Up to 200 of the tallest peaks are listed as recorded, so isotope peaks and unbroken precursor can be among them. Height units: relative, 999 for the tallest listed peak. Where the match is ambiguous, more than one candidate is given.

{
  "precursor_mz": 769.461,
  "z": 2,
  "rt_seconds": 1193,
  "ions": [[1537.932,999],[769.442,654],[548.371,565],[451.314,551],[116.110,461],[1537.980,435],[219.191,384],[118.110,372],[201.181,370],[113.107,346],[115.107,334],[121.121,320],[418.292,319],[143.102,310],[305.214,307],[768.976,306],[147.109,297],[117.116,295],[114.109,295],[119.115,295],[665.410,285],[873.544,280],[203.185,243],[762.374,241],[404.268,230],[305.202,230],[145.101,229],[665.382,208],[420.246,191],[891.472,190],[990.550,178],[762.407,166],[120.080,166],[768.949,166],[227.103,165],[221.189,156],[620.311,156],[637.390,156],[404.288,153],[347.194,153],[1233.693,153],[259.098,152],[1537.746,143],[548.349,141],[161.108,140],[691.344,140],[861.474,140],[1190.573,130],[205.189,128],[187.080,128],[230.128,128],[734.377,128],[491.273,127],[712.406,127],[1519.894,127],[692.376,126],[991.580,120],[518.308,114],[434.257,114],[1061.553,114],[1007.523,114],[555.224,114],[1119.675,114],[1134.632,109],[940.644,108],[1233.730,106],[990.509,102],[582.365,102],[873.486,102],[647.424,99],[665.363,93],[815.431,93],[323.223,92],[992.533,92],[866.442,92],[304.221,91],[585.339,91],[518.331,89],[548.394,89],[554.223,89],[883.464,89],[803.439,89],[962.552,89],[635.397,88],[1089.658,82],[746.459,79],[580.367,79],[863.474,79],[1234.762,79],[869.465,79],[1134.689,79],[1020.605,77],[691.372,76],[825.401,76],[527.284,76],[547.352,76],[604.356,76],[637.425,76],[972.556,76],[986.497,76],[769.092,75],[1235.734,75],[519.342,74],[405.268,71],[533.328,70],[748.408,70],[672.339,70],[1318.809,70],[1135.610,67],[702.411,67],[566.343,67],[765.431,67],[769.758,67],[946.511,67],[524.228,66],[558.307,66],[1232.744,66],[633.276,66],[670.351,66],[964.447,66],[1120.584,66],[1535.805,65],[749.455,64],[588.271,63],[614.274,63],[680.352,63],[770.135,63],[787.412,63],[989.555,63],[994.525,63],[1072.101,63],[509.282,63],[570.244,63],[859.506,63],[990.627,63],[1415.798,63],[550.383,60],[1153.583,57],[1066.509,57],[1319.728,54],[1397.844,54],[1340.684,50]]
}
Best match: (+304.21)-VNFPEVPK(+304.21)
Posterior probability: 99%
Chemical formula: C58[13C]14H116N16[15N]2O18
Calculated monoisotopic mass: 1536.9125 Da
Peaks accounted for: 113.107: tag reporter; 114.109: tag reporter; 115.107: tag reporter; 116.110: tag reporter; 117.116: tag reporter; 118.110: tag reporter; 119.115: tag reporter; 121.121: tag reporter; 305.214: whole tag; 404.288: b1; 451.314: y1; 518.331: b2; 548.371: y2; 637.390: a3; 665.382: b3; 873.486: b5-H2O; 873.544: y5; 891.472: b5; 962.552: a6; 972.556: b6-H2O; 990.550: b6; 1020.605: y6; 1134.632: y7

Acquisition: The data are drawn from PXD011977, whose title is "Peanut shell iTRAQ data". The sample under study is from Arachis hypogaea. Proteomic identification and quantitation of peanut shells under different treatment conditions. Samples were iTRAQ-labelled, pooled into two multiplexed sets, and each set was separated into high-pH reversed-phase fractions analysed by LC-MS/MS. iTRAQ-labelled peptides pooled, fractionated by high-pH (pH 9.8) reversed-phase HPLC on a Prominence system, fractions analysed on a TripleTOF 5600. Recorded for this sample: run type: fraction series; material: shell; extract: high-pH reversed-phase peptide fraction; itraq channels: mixed treatment conditions. The enzyme used for digestion was trypsin. Spectrometer: TripleTOF 5600.